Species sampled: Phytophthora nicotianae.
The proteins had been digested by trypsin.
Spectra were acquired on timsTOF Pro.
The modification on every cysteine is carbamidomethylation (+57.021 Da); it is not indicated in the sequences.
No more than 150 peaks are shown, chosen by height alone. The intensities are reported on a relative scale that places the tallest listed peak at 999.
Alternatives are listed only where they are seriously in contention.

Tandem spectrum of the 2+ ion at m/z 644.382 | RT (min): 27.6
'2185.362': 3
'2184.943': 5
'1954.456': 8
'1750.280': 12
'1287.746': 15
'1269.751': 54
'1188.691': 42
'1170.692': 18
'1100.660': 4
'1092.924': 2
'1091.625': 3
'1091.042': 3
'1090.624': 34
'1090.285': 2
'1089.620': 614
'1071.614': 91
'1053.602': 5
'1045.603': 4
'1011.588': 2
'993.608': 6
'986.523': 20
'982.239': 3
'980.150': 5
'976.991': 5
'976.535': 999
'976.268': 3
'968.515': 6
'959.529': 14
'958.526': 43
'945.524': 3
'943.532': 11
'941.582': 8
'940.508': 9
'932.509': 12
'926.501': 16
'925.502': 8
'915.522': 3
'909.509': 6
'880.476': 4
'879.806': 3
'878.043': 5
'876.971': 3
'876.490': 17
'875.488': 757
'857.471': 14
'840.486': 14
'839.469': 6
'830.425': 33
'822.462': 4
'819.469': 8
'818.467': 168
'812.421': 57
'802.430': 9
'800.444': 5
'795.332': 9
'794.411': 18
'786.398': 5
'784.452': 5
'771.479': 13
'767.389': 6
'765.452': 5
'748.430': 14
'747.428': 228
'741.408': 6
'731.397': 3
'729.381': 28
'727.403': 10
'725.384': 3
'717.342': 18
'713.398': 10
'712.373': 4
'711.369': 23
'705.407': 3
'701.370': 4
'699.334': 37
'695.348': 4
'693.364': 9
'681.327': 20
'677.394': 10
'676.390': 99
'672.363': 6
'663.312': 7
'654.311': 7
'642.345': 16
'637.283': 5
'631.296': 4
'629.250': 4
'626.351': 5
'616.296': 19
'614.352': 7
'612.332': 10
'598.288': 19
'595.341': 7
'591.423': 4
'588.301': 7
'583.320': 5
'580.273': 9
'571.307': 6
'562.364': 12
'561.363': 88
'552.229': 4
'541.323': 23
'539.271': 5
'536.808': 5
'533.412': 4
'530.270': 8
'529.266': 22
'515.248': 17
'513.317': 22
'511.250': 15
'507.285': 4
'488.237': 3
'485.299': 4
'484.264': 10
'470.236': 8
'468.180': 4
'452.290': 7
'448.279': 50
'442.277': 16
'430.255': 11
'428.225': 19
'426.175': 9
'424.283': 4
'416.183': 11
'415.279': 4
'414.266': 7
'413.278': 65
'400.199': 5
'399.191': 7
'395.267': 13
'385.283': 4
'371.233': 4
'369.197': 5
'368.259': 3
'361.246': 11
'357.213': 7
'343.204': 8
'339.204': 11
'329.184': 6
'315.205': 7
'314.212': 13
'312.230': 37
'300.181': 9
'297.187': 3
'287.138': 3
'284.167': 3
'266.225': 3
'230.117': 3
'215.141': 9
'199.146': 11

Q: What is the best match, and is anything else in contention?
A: VVITGAADLSTIK (99%)

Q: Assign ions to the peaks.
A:
- 976.535: y10
- 875.488: y9
- 1089.620: y11
- 747.428: y7
- 818.467: y8
- 676.390: y6
- 1071.614: y11-18
- 561.363: y5
- 413.278: b4
- 448.279: y4
- 958.526: y10-18
- 1188.691: y12
- 312.230: b3
- 1090.624: y11 M+1
- 876.490: y9 M+1
- 857.471: y9-18
- 748.430: y7 M+1
- 959.529: y10-18 M+1
- 840.486: b9
- 395.267: b4-18
- 562.364: y5 M+1
- 199.146: b2
- 361.246: y3
- 727.403: b8
- 677.394: y6 M+1
- 215.141: internal IT
- 819.469: y8 M+1
- 452.290: b5-18
- 909.509: b10-18
- 371.233: internal VITG
- 385.283: a4
- 230.117: internal TGA
- 1091.625: y11 M+2

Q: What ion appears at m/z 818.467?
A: The peak at m/z 818.467 is y8: the last 8 residues (AADLSTIK), charge 1+.